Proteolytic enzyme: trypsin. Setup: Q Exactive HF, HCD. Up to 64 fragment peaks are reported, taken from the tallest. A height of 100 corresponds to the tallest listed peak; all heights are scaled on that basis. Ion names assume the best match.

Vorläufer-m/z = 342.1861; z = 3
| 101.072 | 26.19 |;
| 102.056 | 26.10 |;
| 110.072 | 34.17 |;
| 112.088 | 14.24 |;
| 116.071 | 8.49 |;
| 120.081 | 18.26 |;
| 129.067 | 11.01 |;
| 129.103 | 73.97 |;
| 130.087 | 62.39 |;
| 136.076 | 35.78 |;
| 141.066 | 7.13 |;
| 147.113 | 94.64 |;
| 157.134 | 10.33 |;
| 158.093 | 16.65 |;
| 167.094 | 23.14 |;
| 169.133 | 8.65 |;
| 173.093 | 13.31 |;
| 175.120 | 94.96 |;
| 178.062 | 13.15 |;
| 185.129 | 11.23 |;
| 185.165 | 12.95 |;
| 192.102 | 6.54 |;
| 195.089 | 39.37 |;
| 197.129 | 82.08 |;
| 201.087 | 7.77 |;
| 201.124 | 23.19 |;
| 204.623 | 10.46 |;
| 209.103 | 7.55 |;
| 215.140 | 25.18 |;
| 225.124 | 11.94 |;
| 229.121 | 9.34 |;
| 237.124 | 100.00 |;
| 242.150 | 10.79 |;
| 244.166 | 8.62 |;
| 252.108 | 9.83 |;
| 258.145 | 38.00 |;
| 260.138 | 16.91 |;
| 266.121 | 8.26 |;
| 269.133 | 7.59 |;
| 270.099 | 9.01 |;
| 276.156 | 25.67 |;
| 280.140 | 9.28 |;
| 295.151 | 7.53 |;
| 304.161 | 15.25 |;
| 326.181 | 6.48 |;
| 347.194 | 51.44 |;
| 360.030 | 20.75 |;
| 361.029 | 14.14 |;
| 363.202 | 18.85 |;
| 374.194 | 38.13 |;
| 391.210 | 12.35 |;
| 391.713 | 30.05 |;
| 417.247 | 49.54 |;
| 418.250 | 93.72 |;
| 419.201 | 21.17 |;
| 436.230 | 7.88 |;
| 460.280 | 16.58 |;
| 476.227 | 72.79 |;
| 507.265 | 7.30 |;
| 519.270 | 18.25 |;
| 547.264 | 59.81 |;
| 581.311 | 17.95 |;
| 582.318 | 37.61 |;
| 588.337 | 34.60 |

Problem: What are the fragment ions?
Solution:
ion	m/z
a1	102.056
immonium H	110.072
y1-H2O	129.103
y1-NH3	130.087
y1	147.113
a2	215.140
b2-H2O	225.124
int GAL	242.150
y2-H2O	258.145
y2	276.156
y3	347.194
y7(2+)	363.202
y8(2+)	391.713
b4-H2O	419.201
y4	460.280
b5-H2O	476.227
b6-H2O	547.264
y6	588.337

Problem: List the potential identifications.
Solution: ELGHGALAEK, probability 0.99

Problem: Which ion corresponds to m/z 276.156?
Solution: That's y2 at m/z 276.156, in other words the last 2 residues (EK), charge 1+.

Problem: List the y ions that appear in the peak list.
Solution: y1, y2, y3, y4, y6, y7 and y8.

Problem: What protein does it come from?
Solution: Polyribonucleotide nucleotidyltransferase 1, mitochondrial (PNPT1, Q8TCS8), residues 447 to 456.